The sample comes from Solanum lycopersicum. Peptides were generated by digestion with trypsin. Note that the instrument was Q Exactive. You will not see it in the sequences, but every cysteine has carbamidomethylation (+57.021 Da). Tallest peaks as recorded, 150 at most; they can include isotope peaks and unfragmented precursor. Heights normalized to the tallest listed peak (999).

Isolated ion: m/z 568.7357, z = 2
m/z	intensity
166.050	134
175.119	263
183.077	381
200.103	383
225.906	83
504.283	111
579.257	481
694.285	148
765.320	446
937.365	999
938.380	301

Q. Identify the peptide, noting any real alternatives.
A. AQGDADSAMDR
Assignment confidence: 0.99

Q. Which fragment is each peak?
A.
- 175.12: y1
- 579.26: y5
- 694.29: y6
- 765.32: y7
- 937.37: y9
- 200.10: b2
- 183.08: b2-NH3

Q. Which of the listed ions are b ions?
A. b2.

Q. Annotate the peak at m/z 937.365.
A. m/z 937.365: y9, the last 9 residues (GDADSAMDR), charge 1+.

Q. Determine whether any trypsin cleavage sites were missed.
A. None.

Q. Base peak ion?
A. The identity of the m/z 937.365 peak is y9: the last 9 residues (GDADSAMDR), charge 1+.